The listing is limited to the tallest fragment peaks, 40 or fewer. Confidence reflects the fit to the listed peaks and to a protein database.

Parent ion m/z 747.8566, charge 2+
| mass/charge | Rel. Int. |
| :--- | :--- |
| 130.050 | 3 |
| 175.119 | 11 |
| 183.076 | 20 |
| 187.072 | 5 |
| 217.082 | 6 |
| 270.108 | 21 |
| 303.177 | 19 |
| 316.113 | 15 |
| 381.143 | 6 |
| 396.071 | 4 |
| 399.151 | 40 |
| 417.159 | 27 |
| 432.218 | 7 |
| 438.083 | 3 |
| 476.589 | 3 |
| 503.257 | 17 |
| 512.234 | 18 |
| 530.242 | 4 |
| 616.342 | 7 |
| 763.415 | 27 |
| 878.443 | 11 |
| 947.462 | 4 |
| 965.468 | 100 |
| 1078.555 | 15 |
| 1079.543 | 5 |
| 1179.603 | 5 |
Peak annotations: {"y1": 175.119, "y2": 303.177, "y3": 432.218, "y4": 503.257, "y5": 616.342, "y6": 763.415, "y7": 878.443, "y8": 965.468, "y9": 1078.555, "y10": 1179.603, "b1": 130.050, "b3": 316.113, "b4": 417.159, "b5": 530.242, "y8-H2O": 947.462, "b2-H2O": 183.076, "b4-H2O": 399.151, "b5-H2O": 512.234, "int AD": 187.072, "int DT": 217.082}
Suggested sequence: (ac)-SADTISDFLAEQR - 99%
Mods: acetylation on the N-terminus; Formula: C63H99N17O25; Theoretical neutral mass: 1493.6998 Da; Share of listed intensity explained: 90%; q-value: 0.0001; Measured neutral mass: 1493.699 Da; Residues whose order the peaks leave open: A2-D3

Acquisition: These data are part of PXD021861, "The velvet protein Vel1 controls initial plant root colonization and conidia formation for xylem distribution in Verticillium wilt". The sample originates from Verticillium dahliae JR2. Experimental condition: strain: JR2; material: mycelium; medium: potato dextrose medium; time: 72 h growth; extract: GFP-Trap affinity pull-down. Digestion of the proteins employed trypsin. Note that the instrument was Q Exactive HF. The peak lists were processed by MaxQuant, which moves fragments of known charge to their 1+ m/z.